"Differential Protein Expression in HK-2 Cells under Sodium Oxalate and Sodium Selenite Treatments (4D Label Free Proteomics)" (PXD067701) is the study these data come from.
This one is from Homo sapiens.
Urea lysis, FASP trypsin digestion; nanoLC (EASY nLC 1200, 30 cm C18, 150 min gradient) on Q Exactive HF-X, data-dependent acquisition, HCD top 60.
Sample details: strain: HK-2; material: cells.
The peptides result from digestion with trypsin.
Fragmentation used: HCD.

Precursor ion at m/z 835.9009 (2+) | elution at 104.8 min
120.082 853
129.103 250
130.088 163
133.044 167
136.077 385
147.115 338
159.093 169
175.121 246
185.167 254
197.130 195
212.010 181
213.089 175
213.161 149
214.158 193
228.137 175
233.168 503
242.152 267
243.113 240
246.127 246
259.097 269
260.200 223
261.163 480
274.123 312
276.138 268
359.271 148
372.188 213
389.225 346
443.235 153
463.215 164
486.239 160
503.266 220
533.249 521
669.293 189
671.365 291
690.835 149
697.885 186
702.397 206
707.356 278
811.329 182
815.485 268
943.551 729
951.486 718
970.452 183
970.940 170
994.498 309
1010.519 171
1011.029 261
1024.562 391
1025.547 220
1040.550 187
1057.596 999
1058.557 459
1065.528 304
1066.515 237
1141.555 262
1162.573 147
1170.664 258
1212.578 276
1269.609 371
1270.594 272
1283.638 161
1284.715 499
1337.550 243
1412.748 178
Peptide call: SWQGFNPFSSGGPFR
Chance of being right: 99%
Next best: none close
PTMs: none
Formula: C78H103N21O21
Calculated mass: 1669.7637 Da
Precursor mass error: +14.1 ppm
Share of listed intensity explained: 24%
Cleavages seen: 7 of 14
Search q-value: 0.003
From protein: DnaJ homolog subfamily C member 3 (DNAJC3, Q13217)
Protein positions: 484-498
Organism: Homo sapiens
Cleavage: one end was not made by the enzyme
Residues the ladder does not order: S1-W2, P7-F8, S9-F14
Labelled peaks: 120.082 is imm F, 159.093 is imm W, 175.121 is y(1), 246.127 is a(2), 274.123 is b(2), 533.249 is y(10)++, 690.835 is y(13)-NH3++, 707.356 is y(7), 951.486 is y(9), 1065.528 is y(10), 1212.578 is y(11), 1269.609 is y(12)